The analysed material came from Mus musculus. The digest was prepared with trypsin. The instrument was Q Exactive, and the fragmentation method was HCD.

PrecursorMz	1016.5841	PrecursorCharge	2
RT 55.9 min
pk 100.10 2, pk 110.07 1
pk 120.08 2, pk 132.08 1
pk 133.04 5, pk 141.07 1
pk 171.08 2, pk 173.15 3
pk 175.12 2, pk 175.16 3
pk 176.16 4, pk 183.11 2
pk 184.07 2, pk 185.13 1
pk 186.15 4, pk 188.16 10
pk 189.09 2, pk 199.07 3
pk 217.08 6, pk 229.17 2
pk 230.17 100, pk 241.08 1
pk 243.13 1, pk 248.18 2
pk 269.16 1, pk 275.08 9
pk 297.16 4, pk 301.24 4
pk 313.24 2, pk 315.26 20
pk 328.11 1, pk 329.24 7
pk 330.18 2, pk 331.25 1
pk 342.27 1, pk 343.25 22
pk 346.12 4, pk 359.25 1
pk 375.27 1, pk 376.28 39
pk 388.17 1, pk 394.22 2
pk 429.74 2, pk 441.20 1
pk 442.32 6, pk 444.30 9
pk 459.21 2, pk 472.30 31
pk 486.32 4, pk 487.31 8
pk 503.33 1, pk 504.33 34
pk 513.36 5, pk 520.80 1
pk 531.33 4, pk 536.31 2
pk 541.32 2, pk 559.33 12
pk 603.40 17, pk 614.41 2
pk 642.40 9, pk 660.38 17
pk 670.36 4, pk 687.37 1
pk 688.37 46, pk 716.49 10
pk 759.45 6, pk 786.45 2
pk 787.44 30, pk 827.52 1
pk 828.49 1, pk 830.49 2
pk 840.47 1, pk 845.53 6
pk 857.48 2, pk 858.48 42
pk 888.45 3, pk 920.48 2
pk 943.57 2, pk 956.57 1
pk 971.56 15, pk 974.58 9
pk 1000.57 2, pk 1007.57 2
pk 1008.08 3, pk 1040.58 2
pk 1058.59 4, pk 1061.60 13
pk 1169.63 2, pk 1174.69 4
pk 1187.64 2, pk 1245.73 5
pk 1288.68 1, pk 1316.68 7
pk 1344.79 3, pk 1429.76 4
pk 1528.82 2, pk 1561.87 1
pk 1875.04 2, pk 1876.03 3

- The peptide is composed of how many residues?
  It contains 14 residues.

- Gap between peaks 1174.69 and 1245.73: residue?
  Delta = 71.04; match: alanine (A) (residue mass 71.04).

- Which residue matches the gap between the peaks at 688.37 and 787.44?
  Delta = 99.07; match: valine (V) (residue mass 99.07).

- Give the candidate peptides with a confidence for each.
  [+229.1629]-LESEVAISEELVQK[+229.1629]
P(correct): 0.99

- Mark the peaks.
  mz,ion
185.13,internal AI
189.09,internal ES-CO
199.07,internal ES-H2O
217.08,internal ES
230.17,intact tag
243.13,internal EL
315.26,a1
328.11,internal ESE-H2O
343.25,b1
346.12,internal ESE
359.25,y1-NH3
376.28,y1
444.30,a2
459.21,internal ISEE
472.30,b2
486.32,y2-H2O
487.31,y2-NH3
504.33,y2
531.33,a3
541.32,b3-H2O
559.33,b3
603.40,y3
660.38,a4
670.36,b4-H2O
688.37,b4
716.49,y4
759.45,a5
787.44,b5
827.52,y5-H2O
830.49,a6
840.47,b6-H2O
845.53,y5
858.48,b6
943.57,a7
956.57,y6-H2O
971.56,b7
1007.57,parent-H2O²⁺
1008.08,parent-NH3²⁺
1040.58,b8-H2O
1058.59,b8
1061.60,y7
1169.63,b9-H2O
1174.69,y8
1187.64,b9
1245.73,y9
1288.68,a10
1316.68,b10
1344.79,y10
1429.76,b11
1528.82,b12

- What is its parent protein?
  Reticulon-4 (Rtn4, Q99P72), residues 1047 to 1060.

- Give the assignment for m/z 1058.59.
  Identity of m/z 1058.59: b8 - the first 8 residues (LESEVAIS), charge 1+.

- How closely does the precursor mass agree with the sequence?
  The calculated m/z equals 1016.5825; accordingly, the error equals +1.5 ppm.

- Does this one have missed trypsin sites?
  Missed cleavages: none.